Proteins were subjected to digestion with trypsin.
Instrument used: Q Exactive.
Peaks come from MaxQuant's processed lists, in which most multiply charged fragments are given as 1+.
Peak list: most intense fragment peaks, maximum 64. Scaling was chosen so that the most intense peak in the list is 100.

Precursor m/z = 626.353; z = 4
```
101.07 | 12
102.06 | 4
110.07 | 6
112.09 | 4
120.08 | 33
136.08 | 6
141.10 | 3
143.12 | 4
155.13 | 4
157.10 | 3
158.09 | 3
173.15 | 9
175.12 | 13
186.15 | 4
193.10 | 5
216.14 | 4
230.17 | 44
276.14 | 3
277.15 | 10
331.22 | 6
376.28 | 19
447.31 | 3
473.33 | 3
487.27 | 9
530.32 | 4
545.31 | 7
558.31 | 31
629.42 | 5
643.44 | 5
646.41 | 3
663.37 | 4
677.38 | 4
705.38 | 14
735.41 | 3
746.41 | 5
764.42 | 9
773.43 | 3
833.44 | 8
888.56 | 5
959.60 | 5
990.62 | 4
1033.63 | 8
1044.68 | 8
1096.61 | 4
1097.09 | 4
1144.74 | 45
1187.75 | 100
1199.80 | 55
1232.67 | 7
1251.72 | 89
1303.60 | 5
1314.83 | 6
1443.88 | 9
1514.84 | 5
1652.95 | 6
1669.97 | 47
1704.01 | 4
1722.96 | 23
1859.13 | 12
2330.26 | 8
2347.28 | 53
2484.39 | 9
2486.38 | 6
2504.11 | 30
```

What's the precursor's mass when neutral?
2501.383 Da, where the mass equals 4 times (m/z − 1.00728).

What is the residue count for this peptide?
Residue count: 17.

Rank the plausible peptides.
[+229.1629]-EGAAFQPEEDGK[+229.1629]RGPVK[+229.1629]
Posterior probability: 99%

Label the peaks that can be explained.
376.28: y1 +K[+229.1629], 629.42: y4 +GPV, 1199.80: y7 +GK[+229.1629]R, 1314.83: y8 +D, 1443.88: y9 +E, 1669.97: y11 +PE, 487.27: b3 +[+229.1629]-EGA, 558.31: b4 +A, 705.38: b5 +F, 833.44: b6 +Q, 1303.60: b10, 1652.95: y11-NH3, 331.22: a1, 530.32: a4, 677.38: a5, 101.07: immonium Q, 102.06: immonium E, 112.09: immonium R-NH3, 120.08: immonium F, 230.17: whole tag

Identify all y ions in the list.
y1, y4, y7, y8, y9 and y11.

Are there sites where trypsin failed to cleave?
Number missed: 2, directly after K12 and R13.

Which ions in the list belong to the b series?
b3, b4, b5, b6 and b10.